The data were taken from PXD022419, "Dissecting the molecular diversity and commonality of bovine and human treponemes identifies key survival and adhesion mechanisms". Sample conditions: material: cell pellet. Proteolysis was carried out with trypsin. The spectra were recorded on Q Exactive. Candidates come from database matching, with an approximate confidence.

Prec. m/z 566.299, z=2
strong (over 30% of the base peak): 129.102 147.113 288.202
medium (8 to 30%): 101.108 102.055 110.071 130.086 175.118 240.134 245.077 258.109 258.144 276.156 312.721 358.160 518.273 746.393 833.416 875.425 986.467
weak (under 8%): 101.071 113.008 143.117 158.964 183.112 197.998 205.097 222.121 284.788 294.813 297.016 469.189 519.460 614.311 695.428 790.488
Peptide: KQELDEIEK, probability 0.99
Modifications: none
Molecular formula: C48H82N12O19
Intensity explained: 63%
Source protein: HEAT repeat domain-containing protein (HMPREF9195_00058, A0AA87NU62)
Residues: 59-67
Observed mass: 1130.583 Da
What each peak is: imm Q (101.071), a1 (101.108), imm E (102.055), y1-H2O (129.102), y1-NH3 (130.086), y1 (147.113), b2-NH3 (240.134), y2-H2O (258.144), y2 (276.156), internal-ELD (358.160), y4 (518.273), b5 (614.311), y6 (746.393), y7 (875.425), y8-NH3 (986.467)